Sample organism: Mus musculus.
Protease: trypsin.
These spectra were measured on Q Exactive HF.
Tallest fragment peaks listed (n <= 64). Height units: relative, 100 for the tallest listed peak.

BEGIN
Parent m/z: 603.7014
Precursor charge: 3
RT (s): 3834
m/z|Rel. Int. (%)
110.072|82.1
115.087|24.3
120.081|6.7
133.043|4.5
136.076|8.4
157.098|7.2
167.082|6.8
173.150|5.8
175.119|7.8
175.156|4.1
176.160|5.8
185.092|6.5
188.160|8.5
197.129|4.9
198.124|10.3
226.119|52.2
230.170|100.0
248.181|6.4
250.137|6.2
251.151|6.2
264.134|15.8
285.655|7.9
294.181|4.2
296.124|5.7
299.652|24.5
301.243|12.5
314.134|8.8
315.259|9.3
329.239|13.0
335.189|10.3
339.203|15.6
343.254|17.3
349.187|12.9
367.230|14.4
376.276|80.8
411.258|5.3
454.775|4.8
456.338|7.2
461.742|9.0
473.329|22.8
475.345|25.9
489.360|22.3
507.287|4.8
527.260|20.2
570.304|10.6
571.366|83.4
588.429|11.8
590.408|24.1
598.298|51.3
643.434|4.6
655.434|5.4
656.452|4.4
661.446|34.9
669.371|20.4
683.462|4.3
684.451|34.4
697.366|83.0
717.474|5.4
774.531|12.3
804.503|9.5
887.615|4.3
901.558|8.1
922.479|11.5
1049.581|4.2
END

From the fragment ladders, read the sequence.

With m/z 603.7014 and charge 3+, the precursor has a neutral mass of 1808.082 Da.

From the C-terminus, the y series, with water plus one proton (19.018) as its origin:
y1 376.276: +357.258 = K(+229.16)
y2 489.360: +113.084 = L/I
y3 590.408: +101.048 = T
y4 661.446: +71.038 = A
y5 774.531: +113.085 = L/I
y6 887.615: +113.084 = L/I
Mass difference, last y ion to MH+: 921.47 = an unresolved gap

b-ion series, N-terminus onward, starting at 1.007 (a proton):
b1 367.230: +366.223 = H with the terminal +229.16
b2 527.260: +160.030 = C(+57.02)
b3 598.298: +71.038 = A
b4 697.366: +99.068 = V
b6 922.479: +225.113 = possibly P + Q (order not shown)

Putting the steps together: [TMT6plex]-HC[Carbamidomethyl]AV[225.113]LLATLK[TMT6plex]. This is not a full sequence. L is written for L/I.

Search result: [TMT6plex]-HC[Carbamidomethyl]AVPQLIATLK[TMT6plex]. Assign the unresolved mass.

Gap 225.113 -> PQ (225.111)
The whole peptide comes to 1808.075 Da, against 1808.082 measured.

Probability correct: 99%
Peak identities: {"intact tag": 230.17, "b4": 697.37, "immonium H": 110.07, "y1": 376.28, "internal-PQ": 226.12, "b3": 598.30, "y4": 661.45, "b3++": 299.65, "y3": 590.41, "y2": 489.36, "a4": 669.37, "b2": 527.26, "b2++": 264.13, "internal-PQL": 339.20, "b1": 367.23, "b4++": 349.19, "y5": 774.53, "b6": 922.48, "a3": 570.30, "internal-PQ-CO": 198.12, "b6++": 461.74, "internal-VP": 197.13, "y4-H2O": 643.43, "immonium C(cam)": 133.04, "y6": 887.62}